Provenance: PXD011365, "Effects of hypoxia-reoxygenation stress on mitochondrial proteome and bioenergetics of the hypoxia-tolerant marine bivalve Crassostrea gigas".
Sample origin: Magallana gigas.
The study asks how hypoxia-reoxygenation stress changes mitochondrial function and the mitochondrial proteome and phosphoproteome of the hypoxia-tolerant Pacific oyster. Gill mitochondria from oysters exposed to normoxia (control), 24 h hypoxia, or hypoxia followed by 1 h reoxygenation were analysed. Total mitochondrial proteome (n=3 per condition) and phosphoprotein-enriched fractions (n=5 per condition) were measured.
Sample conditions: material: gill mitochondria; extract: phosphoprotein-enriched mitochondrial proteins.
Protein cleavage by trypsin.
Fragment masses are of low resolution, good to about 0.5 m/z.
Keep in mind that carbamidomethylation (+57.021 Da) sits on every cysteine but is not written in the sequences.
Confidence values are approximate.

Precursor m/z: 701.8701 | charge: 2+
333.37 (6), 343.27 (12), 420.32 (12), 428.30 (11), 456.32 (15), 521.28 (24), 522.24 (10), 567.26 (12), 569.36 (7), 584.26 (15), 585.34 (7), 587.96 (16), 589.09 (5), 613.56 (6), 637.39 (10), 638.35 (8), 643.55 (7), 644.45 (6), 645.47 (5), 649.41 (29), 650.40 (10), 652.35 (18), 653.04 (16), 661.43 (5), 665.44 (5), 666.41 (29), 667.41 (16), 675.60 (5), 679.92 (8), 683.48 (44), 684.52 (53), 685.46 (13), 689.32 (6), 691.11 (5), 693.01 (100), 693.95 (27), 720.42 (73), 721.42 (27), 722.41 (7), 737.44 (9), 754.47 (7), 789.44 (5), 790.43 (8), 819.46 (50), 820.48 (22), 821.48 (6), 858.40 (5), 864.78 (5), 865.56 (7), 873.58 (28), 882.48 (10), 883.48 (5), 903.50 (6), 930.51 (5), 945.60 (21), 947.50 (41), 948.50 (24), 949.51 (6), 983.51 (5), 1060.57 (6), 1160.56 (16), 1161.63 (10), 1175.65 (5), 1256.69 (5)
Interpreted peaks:
| m/z | ion |
|---|---|
| 333.37 | y2+ +WK |
| 420.32 | y3+ +S |
| 521.28 | y4+ +T |
| 649.41 | y5+ +Q |
| 720.42 | y6+ +A |
| 819.46 | y7+ +V |
| 947.50 | y8+ +Q |
| 1060.57 | y9+ +L |
| 587.96 | y10++ +N |
| 343.27 | b3+ +LDN |
| 456.32 | b4+ +L |
| 584.26 | b5+ +Q |
| 683.48 | b6+ +V |
| 754.47 | b7+ +A |
| 882.48 | b8+ +Q |
| 983.51 | b9+ +T |
| 1256.69 | b11+ +SW |
| 930.51 | y8-NH3+ |
| 567.26 | b5-NH3+ |
| 665.44 | b6-H2O+ |
| 666.41 | b6-NH3+ |
| 737.44 | b7-NH3+ |
| 865.56 | b8-NH3+ |
| 428.30 | a4+ |
| 693.01 | prec-H2O++ |
| 522.24 | y4+ 13C |
| 585.34 | b5+ 13C |
| 650.40 | y5+ 13C |
| 667.41 | b6-NH3+ 13C |
| 721.42 | y6+ 13C |
| 820.48 | y7+ 13C |
| 883.48 | b8+ 13C |
| 948.50 | y8+ 13C |
Top hit: LDNLQVAQTSWK [0.99]
Modifications: none
Mass error: +0.3 ppm
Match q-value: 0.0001
Order not fixed by the main ion series: L1-D2